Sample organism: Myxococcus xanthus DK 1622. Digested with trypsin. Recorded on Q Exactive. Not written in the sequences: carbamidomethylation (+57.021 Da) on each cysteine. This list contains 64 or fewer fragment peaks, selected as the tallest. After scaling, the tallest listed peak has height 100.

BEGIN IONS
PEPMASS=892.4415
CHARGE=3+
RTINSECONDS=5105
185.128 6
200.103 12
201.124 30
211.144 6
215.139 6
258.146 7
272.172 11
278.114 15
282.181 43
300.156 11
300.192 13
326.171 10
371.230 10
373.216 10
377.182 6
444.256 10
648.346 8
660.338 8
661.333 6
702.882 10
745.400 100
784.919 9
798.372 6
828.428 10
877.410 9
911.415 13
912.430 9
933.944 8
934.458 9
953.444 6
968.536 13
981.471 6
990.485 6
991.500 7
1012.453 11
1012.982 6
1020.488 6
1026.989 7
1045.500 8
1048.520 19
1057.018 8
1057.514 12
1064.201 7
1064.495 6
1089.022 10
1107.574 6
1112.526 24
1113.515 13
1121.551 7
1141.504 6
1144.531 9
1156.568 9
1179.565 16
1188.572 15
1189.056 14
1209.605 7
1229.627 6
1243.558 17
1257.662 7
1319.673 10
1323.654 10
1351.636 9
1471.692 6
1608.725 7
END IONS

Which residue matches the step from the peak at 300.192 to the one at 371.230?
Here the gap is 71.038, a match for alanine (A) with its residue mass of 71.037.

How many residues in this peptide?
Length: 24 residues.

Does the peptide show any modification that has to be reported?
The answer is yes: oxidation on M17.

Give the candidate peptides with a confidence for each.
LSVAQAQQLQHDIMGYM(ox)PGFATPR, probability 98%

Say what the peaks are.
m/z 200.103: AQ internal
m/z 201.124: b2
m/z 258.146: SVA internal
m/z 272.172: y2
m/z 282.181: b3-H2O
m/z 300.192: b3
m/z 371.230: b4
m/z 373.216: y3
m/z 377.182: GFAT internal
m/z 444.256: y4
m/z 648.346: y6
m/z 660.338: b12++
m/z 745.400: y7
m/z 991.500: y9-CH4SO
m/z 1048.520: y10-CH4SO
m/z 1057.018: y19-CH4SO++
m/z 1057.514: y19-CH4SO++ isotope
m/z 1089.022: y19++
m/z 1112.526: y10
m/z 1144.531: y20-NH3++
m/z 1156.568: y21-CH4SO++
m/z 1179.565: y21-H2O++
m/z 1188.572: y21++
m/z 1243.558: y11
m/z 1319.673: b12
m/z 1471.692: y13
m/z 1608.725: y14

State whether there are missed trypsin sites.
Zero missed sites.